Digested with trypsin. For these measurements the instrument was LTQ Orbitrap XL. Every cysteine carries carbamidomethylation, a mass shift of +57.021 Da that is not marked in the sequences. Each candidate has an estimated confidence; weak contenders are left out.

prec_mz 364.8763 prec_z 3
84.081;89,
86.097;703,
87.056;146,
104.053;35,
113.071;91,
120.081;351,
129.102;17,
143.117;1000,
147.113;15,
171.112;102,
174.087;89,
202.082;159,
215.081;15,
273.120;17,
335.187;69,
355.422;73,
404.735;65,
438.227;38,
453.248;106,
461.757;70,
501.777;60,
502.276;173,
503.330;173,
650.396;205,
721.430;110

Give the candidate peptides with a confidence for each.
GLNSAFTVRK
Confidence: 99%
Alternatives: none close

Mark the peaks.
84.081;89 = imm. K-NH3,
86.097;703 = imm. L/I,
87.056;146 = imm. N,
104.053;35 = ?,
113.071;91 = ?,
120.081;351 = imm. F,
129.102;17 = y(1)-H2O,
143.117;1000 = a(2),
147.113;15 = y(1),
171.112;102 = b(2),
174.087;89 = internal NS-CO,
202.082;159 = internal NS,
215.081;15 = ?,
273.120;17 = internal NSA,
335.187;69 = ?,
355.422;73 = ?,
404.735;65 = y(7)++,
438.227;38 = ?,
453.248;106 = y(8)-NH3++,
461.757;70 = y(8)++,
501.777;60 = ?,
502.276;173 = ?,
503.330;173 = y(4),
650.396;205 = y(5),
721.430;110 = y(6)

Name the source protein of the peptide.
Large ribosomal subunit protein bL19 (rplS, Q88MV3), residues 55 to 64.

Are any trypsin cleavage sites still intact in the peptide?
missed=1; after R9.

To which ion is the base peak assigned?
The signal at m/z 143.117 is annotated a(2): the first 2 residues (GL), charge 1+, minus CO.

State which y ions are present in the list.
y1, y4, y5, y6, y7 and y8.